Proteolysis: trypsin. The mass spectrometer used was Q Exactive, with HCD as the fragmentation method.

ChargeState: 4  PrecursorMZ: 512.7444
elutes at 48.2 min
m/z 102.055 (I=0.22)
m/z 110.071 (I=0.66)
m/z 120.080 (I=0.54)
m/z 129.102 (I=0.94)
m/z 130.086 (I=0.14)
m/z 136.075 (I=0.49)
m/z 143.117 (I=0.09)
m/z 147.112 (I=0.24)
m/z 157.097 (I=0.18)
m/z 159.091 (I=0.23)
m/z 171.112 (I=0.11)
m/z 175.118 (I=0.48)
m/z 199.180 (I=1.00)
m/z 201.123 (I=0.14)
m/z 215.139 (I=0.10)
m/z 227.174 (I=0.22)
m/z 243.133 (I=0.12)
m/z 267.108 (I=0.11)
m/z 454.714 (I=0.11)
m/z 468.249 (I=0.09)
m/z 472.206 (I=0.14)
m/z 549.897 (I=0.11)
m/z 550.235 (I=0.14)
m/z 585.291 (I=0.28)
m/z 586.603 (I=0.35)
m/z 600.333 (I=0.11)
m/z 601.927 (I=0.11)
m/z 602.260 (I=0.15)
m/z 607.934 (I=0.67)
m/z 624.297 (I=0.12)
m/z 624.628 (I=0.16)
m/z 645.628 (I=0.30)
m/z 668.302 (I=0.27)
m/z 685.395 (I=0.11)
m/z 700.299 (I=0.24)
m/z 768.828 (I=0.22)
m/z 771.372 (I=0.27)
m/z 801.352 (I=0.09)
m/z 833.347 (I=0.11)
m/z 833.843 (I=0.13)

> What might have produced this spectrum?
LLGVEHSQM(ox)EHWLC(cam)HR
Match confidence: 99%
Other possibilities: none found

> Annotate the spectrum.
{"102.055": "imm E", "110.071": "imm H", "129.102": "internal GV-CO", "143.117": "internal LG-CO", "157.097": "internal GV", "159.091": "imm W", "171.112": "internal LG", "175.118": "y1", "199.180": "a2", "227.174": "b2", "267.108": "internal EH", "454.714": "y6++", "472.206": "y3", "585.291": "y4", "607.934": "y14+++", "645.628": "y15+++", "668.302": "y10-CH4SO++", "700.299": "y10++", "768.828": "y11++", "771.372": "y5", "801.352": "y12-CH4SO++", "833.347": "y12++", "833.843": "y12++ isotope"}

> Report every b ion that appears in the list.
b2.

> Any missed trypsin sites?
None were missed.